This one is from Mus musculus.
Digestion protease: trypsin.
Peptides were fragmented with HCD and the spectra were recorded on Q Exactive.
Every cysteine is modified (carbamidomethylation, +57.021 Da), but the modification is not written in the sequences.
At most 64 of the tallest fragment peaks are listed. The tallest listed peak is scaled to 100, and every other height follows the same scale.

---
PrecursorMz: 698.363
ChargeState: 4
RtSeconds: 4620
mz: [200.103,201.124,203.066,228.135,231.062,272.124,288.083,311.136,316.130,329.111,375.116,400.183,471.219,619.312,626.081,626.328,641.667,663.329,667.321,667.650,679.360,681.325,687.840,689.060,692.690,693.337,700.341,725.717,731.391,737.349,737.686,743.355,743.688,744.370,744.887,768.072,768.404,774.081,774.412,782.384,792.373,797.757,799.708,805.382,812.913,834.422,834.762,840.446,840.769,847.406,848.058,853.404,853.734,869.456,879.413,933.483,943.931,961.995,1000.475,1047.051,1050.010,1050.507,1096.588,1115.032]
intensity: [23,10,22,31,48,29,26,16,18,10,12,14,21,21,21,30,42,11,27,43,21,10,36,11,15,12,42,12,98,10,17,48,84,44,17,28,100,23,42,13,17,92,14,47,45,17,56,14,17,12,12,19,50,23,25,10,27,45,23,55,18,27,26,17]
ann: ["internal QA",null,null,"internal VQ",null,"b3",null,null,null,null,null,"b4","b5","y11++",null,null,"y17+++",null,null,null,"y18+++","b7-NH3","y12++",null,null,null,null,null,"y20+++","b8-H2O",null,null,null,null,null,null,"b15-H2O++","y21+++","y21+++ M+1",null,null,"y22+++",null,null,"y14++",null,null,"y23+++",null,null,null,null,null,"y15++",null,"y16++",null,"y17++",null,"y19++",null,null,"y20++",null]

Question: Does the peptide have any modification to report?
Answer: None.

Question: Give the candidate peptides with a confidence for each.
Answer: GDVQAQVGLGQLHLHGGRGVEQNHQR
Chance of being right: 99%